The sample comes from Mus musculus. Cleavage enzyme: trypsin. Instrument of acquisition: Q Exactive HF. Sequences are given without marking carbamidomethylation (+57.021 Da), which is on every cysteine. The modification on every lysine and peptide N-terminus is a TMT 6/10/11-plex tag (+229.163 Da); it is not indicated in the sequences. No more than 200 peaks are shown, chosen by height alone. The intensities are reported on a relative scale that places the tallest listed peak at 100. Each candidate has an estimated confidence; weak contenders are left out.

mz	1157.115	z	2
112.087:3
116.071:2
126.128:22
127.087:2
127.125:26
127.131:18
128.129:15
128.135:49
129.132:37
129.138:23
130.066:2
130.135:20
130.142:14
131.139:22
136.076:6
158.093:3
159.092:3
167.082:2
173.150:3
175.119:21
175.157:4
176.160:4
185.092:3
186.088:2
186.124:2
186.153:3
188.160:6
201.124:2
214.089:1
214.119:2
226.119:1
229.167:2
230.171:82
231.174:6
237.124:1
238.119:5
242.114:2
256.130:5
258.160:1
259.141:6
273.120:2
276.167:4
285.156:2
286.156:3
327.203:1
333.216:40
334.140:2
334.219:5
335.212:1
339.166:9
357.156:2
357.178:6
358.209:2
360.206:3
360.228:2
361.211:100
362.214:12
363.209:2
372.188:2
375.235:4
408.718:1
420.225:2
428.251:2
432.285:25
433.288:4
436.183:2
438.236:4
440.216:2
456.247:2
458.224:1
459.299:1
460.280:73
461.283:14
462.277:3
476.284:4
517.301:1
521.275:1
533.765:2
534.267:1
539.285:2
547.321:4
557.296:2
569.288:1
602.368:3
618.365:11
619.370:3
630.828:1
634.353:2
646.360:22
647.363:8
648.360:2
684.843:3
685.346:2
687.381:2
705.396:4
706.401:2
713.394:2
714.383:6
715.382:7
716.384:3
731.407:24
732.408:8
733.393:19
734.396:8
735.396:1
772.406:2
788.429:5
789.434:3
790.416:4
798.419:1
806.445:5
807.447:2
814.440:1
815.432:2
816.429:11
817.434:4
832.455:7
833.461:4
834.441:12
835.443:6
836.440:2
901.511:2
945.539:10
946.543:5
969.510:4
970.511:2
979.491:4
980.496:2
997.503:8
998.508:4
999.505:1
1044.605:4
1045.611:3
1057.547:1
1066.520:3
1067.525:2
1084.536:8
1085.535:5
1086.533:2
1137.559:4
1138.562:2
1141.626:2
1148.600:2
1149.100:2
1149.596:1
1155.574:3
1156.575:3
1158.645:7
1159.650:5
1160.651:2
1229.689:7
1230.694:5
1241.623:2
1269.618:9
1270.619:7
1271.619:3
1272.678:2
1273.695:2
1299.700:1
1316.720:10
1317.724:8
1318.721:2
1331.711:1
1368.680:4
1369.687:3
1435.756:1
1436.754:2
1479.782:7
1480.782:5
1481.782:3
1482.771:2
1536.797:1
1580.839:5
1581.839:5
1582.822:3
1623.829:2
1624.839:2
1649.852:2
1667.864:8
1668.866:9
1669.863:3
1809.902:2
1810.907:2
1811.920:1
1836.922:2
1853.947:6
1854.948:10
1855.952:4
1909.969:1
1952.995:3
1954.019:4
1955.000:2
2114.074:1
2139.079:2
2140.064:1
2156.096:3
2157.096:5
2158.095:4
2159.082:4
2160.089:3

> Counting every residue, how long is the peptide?
Residues: 19.

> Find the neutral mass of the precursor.
Using (m/z − 1.00728) × 2, the mass is 2312.215 Da.

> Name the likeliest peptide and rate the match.
MVWSTYSANVLTPSATVTR
Est. probability: 99%

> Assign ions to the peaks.
y1 (175.119), y2 (276.167), y3 (375.235), y4 (476.284), y5 (547.321), y6 (634.353), y7 (731.407), y8 (832.455), y9 (945.539), y10 (1044.605), y12 (1229.689), y13 (1316.720), y14 (1479.782), y15 (1580.839), y16 (1667.864), y17 (1853.947), y18 (1952.995), b1 (361.211), b2 (460.280), b3 (646.360), b4 (733.393), b5 (834.441), b6 (997.503), b7 (1084.536), b9 (1269.618), b10 (1368.680), b12 (1582.822), y1-NH3 (158.093), y2-NH3 (259.141), y3-NH3 (358.209), y7-H2O (713.394), y7-NH3 (714.383), y8-H2O (814.440), y8-NH3 (815.432), y11-NH3 (1141.626), y13-NH3 (1299.700), y16-H2O (1649.852), y17-NH3 (1836.922), b4-H2O (715.382), b5-H2O (816.429), b6-H2O (979.491), b7-H2O (1066.520), b8-H2O (1137.559), a1 (333.216), a2 (432.285), a3 (618.365), a4 (705.396), a5 (806.445), a6 (969.510), a9 (1241.623), prec-NH3++ (1148.600), internal-PS-H2O (167.082), internal-PS (185.092), internal-AN (186.088), internal-NV-CO (186.124), internal-TV (201.124), internal-NV (214.119), internal-PSA-H2O (238.119), internal-PSA (256.130), internal-VW-CO (258.160), internal-SAN (273.120), internal-ANV (285.156), internal-VW (286.156), internal-NVL (327.203), internal-TPSA (357.178), internal-SANV (372.188), internal-NVLT (428.251), internal-YSAN (436.183), internal-PSATV (456.247), internal-PSATVT (557.296), imm(R-NH3) (112.087), imm(Y) (136.076), imm(W) (159.092), tag ion (230.171), reporter (126.128), reporter (127.125), reporter (127.131), reporter (128.129), reporter (128.135), reporter (129.132), reporter (129.138), reporter (130.135), reporter (130.142), reporter (131.139), tag ion iso1 (231.174), a1 iso1 (334.219), b1 iso1 (362.214), a2 iso1 (433.288), b2 iso1 (461.283), a3 iso1 (619.370), b3 iso1 (647.363), b3 iso2 (648.360), a4 iso1 (706.401), b4-H2O iso1 (716.384), y7 iso1 (732.408), b4 iso1 (734.396), b4 iso2 (735.396), a5 iso1 (807.447), b5-H2O iso1 (817.434), y8 iso1 (833.461), b5 iso1 (835.443), b5 iso2 (836.440), y9 iso1 (946.543), a6 iso1 (970.511), b6-H2O iso1 (980.496), b6 iso1 (998.508), b6 iso2 (999.505), y10 iso1 (1045.611), b7-H2O iso1 (1067.525), b7 iso1 (1085.535), b7 iso2 (1086.533), b8-H2O iso1 (1138.562), prec-NH3++ iso1 (1149.100), prec-NH3++ iso2 (1149.596), y12 iso1 (1230.694), b9 iso1 (1270.619), b9 iso2 (1271.619), y13 iso1 (1317.724), y13 iso2 (1318.721), b10 iso1 (1369.687), y14 iso1 (1480.782), y14 iso2 (1481.782), y15 iso1 (1581.839), y16 iso1 (1668.866), y16 iso2 (1669.863), y17 iso1 (1854.948), y17 iso2 (1855.952)

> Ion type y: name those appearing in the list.
y1, y2, y3, y4, y5, y6, y7, y8, y9, y10, y12, y13, y14, y15, y16, y17 and y18.

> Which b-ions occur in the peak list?
b1, b2, b3, b4, b5, b6, b7, b9, b10 and b12.

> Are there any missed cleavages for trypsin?
No missed sites.